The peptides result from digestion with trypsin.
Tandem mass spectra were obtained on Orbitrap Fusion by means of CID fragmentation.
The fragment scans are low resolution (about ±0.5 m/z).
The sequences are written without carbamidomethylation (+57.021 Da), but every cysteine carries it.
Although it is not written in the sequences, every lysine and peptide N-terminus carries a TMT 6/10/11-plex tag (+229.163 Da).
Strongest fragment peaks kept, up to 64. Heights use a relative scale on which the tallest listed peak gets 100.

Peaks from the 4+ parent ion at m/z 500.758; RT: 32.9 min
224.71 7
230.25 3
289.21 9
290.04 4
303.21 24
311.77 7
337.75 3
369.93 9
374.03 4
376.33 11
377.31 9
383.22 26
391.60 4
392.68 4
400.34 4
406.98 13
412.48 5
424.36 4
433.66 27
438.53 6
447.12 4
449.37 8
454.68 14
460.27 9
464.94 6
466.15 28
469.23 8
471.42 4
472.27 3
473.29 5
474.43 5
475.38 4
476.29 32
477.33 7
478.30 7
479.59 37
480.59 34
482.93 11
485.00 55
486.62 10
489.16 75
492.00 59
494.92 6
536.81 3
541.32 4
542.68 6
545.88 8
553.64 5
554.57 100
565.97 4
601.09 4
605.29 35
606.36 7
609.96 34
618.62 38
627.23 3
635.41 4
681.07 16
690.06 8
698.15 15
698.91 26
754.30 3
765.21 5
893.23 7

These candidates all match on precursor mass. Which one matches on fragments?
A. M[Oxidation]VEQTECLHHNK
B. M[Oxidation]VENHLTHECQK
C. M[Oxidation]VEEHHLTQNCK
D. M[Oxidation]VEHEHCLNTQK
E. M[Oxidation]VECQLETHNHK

Option E, M[Oxidation]VECQLETHNHK. b and y ions that find a matching peak: 9 for A, 8 for B, 9 for C, 8 for D and 17 for E.

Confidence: very high, 99%
Interpreted peaks:
| m/z | ion |
|---|---|
| 554.57 | y7^2 |
| 618.62 | y8^2 or b8^2 |
| 605.29 | b3 |
| 476.29 | b2 |
| 466.15 | y9^3 |
| 383.22 | b4^2 or y4^2 |
| 303.21 | b3^2 |
| 376.33 | y1 |
| 369.93 | y7^3 |
| 606.36 | b3+i |
| 477.33 | b2+i |